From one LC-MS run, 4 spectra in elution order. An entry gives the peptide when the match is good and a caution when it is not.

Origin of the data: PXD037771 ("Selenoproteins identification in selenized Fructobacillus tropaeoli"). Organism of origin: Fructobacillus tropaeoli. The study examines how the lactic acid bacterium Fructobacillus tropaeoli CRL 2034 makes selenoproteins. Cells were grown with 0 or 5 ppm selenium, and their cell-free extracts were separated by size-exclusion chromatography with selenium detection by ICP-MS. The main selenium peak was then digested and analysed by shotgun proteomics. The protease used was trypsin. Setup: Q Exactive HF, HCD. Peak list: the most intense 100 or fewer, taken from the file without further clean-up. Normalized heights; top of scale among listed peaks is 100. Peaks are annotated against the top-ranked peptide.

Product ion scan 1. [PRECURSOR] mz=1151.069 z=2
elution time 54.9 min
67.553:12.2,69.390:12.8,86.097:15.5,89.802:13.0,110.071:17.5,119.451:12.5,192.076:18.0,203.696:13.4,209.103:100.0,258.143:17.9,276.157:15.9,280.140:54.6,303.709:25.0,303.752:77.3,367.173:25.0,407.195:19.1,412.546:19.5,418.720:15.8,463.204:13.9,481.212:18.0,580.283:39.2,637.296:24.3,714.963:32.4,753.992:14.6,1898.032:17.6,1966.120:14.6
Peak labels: 276.157 y2; 407.195 y3; 209.103 b2; 280.140 b3; 367.173 b4; 481.212 b5; 580.283 b6; 637.296 b7; 258.143 y2-H2O; 463.204 b5-H2O; 86.097 Imm-L/I; 110.071 Imm-H
Call: AHASNVGIASNVDQAAAGFLMEK
Confidence in the match: very likely
Bonds covered: 8 of 22 | Taxon: Fructobacillus tropaeoli | Measured neutral mass: 2300.123 Da

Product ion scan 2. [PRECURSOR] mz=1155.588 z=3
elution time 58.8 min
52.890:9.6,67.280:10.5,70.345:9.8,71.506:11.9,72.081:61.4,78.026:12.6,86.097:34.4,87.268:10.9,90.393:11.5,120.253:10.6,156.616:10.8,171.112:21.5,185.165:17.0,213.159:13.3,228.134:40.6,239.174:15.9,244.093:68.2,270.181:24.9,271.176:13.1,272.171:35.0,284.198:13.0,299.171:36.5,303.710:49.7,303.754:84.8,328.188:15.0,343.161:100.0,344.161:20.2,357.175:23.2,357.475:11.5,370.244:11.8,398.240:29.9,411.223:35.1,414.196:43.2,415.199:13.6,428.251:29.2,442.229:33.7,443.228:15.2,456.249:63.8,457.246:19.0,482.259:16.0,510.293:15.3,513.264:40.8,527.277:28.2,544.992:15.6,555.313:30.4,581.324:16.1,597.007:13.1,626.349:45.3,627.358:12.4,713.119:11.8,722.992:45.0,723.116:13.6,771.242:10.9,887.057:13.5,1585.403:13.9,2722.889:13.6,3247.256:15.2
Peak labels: 272.171 y2; 213.159 b2; 328.188 b3; 456.249 b5; 555.313 b6; 626.349 b7; 185.165 a2; 428.251 a5; 228.134 GAV internal; 244.093 DGA internal; 270.181 VAV internal; 284.198 AVL internal; 299.171 GAVA internal; 343.161 DGAV internal; 357.175 LDGA internal; 72.081 Imm-V; 86.097 Imm-L/I; 344.161 DGAV internal M+1; 627.358 b7 M+1
Call: VLDGAVAVLDGAAGVEPQTETVWHQATTYNVPR
Confidence in the match: toss-up
Measured neutral mass: 3463.742 Da

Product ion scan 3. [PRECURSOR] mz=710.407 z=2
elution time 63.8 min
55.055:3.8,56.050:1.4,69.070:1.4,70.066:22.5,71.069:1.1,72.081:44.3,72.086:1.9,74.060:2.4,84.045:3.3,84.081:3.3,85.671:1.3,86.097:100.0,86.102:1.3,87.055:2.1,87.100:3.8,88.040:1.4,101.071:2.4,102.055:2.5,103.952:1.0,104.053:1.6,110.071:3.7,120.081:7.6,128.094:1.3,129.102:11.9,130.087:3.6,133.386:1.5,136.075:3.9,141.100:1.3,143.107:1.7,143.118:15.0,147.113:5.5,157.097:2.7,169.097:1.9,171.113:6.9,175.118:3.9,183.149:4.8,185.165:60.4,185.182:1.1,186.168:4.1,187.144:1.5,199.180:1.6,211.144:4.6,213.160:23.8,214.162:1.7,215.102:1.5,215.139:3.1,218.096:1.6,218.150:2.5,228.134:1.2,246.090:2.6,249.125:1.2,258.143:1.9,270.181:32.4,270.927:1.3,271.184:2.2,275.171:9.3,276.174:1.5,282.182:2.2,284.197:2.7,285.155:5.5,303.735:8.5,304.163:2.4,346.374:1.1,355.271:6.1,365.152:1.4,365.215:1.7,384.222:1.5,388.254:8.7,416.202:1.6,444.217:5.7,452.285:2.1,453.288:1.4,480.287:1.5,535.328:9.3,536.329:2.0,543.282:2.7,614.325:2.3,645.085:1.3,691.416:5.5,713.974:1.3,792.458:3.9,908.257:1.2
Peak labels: 147.113 y1; 218.150 y2; 275.171 y3; 388.254 y4; 535.328 y5; 691.416 y7; 792.458 y8; 213.160 b2; 270.181 b3; 129.102 y1-H2O; 130.087 y1-NH3; 258.143 y3-NH3; 480.287 b5-NH3; 185.165 a2; 143.118 IG-CO internal; 157.097 GV internal; 171.113 IG internal; 218.096 NM-CO internal; 228.134 IN internal; 246.090 NM internal; 284.197 IGI internal; 285.155 GIN internal; 304.163 GVF internal; 72.081 Imm-V; 74.060 Imm-T; 84.081 Imm-K-NH3; 86.097 Imm-L/I; 87.055 Imm-N; 104.053 Imm-M; 120.081 Imm-F; 87.100 Imm-L/I M+1; 186.168 a2 M+1; 214.162 b2 M+1; 271.184 b3 M+1; 276.174 y3 M+1; 536.329 y5 M+1
Call: VIGINMTGVFLGAK
Confidence in the match: near certain
Bonds covered: 9 of 13 | Measured neutral mass: 1418.799 Da

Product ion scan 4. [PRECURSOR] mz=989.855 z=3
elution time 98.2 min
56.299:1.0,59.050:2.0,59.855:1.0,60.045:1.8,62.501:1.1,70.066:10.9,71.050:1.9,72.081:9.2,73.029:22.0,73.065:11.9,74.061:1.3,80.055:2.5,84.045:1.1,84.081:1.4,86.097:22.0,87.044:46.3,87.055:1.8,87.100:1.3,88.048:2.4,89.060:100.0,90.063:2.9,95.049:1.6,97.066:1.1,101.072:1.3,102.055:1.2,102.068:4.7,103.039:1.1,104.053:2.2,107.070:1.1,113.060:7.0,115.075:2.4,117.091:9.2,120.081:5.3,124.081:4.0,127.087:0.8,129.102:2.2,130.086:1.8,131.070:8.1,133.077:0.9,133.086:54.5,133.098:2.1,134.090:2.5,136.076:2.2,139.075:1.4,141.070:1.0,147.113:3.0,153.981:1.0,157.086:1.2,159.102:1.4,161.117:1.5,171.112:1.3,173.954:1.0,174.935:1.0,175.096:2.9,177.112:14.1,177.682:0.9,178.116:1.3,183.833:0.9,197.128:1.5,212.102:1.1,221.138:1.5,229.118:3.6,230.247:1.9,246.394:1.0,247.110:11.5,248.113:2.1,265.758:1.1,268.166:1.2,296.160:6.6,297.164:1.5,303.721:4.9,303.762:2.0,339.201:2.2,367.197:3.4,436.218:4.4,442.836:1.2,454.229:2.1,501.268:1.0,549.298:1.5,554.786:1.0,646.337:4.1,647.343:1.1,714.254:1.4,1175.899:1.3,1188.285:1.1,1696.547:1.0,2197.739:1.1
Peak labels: 147.113 y1; 74.061 y1++; 646.337 y6; 296.160 b3; 367.197 b4; 454.229 b5; 129.102 y1-H2O; 130.086 y1-NH3; 436.218 b5-H2O; 84.045 a1; 197.128 a2; 268.166 a3; 339.201 a4; 60.045 Imm-S; 70.066 Imm-P; 72.081 Imm-V; 84.081 Imm-K-NH3; 86.097 Imm-L/I; 87.055 Imm-N; 101.072 Imm-Q; 104.053 Imm-M; 87.100 Imm-L/I M+1; 297.164 b3 M+1; 647.343 y6 M+1
Call: (pyro)-QIAASLGTAILASVMQSQINNNLPSDSLK
Confidence in the match: toss-up
Measured neutral mass: 2966.543 Da